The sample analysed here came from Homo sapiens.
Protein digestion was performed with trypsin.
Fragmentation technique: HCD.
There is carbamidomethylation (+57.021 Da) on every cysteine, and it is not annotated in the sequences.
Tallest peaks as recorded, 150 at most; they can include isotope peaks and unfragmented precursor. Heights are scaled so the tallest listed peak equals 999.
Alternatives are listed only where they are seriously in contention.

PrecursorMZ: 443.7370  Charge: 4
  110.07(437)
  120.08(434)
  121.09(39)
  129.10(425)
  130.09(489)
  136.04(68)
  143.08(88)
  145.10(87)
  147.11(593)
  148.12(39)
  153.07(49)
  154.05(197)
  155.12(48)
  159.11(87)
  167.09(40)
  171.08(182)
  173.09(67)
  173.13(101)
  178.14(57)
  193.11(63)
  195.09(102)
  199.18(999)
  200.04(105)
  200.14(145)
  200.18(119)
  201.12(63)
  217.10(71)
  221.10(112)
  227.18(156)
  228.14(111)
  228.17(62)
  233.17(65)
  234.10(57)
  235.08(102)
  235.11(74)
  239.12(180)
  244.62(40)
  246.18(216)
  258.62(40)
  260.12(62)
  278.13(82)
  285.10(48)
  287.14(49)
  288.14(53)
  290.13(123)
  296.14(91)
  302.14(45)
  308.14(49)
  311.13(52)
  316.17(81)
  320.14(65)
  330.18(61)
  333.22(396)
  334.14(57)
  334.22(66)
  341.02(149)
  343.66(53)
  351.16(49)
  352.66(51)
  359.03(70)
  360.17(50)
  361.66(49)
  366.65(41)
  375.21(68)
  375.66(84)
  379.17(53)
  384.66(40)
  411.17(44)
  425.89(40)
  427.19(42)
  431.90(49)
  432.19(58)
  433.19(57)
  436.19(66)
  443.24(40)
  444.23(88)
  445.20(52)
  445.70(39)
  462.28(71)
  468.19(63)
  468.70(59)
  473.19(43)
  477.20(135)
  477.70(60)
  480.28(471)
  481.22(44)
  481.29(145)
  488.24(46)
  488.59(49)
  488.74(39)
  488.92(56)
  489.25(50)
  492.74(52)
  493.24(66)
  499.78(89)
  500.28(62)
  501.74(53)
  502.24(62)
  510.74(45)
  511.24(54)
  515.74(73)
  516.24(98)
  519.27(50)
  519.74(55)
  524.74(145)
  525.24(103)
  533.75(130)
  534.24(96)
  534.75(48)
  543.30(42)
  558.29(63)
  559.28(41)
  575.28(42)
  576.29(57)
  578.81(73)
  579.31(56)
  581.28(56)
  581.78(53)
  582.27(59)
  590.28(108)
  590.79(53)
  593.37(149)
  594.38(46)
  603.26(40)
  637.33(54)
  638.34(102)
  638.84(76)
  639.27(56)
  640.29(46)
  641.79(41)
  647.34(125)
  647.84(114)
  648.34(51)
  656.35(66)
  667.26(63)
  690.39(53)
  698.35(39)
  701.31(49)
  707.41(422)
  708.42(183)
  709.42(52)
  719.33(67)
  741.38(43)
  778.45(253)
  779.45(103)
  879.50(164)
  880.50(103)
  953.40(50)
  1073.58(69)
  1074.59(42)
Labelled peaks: imm(H) = 110.07, imm(F) = 120.08, imm(F) iso1 = 121.09, y1-H2O = 129.10, y1-NH3 = 130.09, int TA-CO = 145.10, y1 = 147.11, y1 iso1 = 148.12, int GH-CO = 167.09, int TA = 173.09, int LS-CO = 173.13, int GH = 195.09, a2 = 199.18, int NI-CO = 200.14, a2 iso1 = 200.18, int LS = 201.12, int FS-H2O = 217.10, int HT-H2O = 221.10, b2 = 227.18, int NI = 228.14, y2-H2O = 228.17, int SM[Oxidation] = 235.08, int FS = 235.11, int HT = 239.12, y2 = 246.18, int HTG-H2O = 278.13, int M[Oxidation]H = 285.10, int TAN = 287.14, int HTG = 296.14, y3 = 333.22, y3 iso1 = 334.22, int NIF = 375.21, int SM[Oxidation]HT = 473.19, y4 = 480.28, y4 iso1 = 481.29, y9-H2O²⁺ = 499.78, y9-H2O²⁺ iso1 = 500.28, y11-H2O²⁺ = 578.81, y11-H2O²⁺ iso1 = 579.31, b11-H2O²⁺ = 581.28, b11-H2O²⁺ iso1 = 581.78, b11²⁺ = 590.28, b11²⁺ iso1 = 590.79, y5 = 593.37, y12-H2O²⁺ = 647.34, y12-H2O²⁺ iso1 = 647.84, y12-H2O²⁺ iso2 = 648.34, y12²⁺ = 656.35, y6-NH3 = 690.39, y6 = 707.41, y6 iso1 = 708.42, y6 iso2 = 709.42, y7 = 778.45, y7 iso1 = 779.45, y8 = 879.50, y8 iso1 = 880.50, y10 = 1073.58, y10 iso1 = 1074.59
Hits:
#1 LLSM[Oxidation]HTGHTANIFSVK (near certain, 99%)
Modifications: oxidation on M4
Formula: C78H126N22O23S
Error: +5.7 ppm
Species: Homo sapiens